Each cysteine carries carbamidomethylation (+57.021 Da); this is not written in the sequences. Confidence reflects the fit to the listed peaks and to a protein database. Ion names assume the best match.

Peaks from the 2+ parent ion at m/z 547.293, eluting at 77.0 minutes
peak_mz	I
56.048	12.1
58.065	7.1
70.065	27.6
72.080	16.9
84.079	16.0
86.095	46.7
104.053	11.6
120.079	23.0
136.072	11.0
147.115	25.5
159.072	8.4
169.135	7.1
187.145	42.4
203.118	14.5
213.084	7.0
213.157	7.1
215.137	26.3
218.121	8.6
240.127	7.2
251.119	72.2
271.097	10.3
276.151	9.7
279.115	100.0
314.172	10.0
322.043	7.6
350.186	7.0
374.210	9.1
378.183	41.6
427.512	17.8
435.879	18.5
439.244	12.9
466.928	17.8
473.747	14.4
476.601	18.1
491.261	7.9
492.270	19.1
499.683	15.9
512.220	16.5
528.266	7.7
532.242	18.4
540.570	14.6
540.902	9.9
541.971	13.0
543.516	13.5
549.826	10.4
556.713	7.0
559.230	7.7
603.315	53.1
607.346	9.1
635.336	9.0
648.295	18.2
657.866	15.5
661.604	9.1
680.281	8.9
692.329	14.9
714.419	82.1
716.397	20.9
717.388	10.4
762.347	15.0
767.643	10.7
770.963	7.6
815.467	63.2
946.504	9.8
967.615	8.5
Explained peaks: 70.065 (imm P); 72.080 (imm V); 84.079 (imm K-NH3); 86.095 (imm L/I); 104.053 (imm M); 120.079 (imm F); 213.157 (int(VI)); 251.119 (a2); 279.115 (b2); 350.186 (a3); 374.210 (y3-NH3); 378.183 (b3); 603.315 (y5); 716.397 (y6); 815.467 (y7); 946.504 (y8)
Rank 1: FMVIPDMLK
Certainty: 0.99
PTMs: none
Molecular formula: C51H84N10O12S2
Calculated monoisotopic mass: 1092.5712 Da
Intensity explained: 43%
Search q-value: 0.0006
From protein: Small nuclear ribonucleoprotein Sm D3 (L484_024844, W9RJ38)
Measured neutral mass: 1092.571 Da
Order taken from the database: P5-K9

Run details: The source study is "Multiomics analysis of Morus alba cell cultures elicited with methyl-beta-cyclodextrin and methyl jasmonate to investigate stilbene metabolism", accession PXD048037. The analysed material came from Morus alba. Experimental condition: material: suspension culture cells; extract: total protein, phenol extraction, tryptic digest. The enzyme used for digestion was trypsin. MS instrument: 6550 iFunnel Q-TOF LC/MS | fragmentation: CID.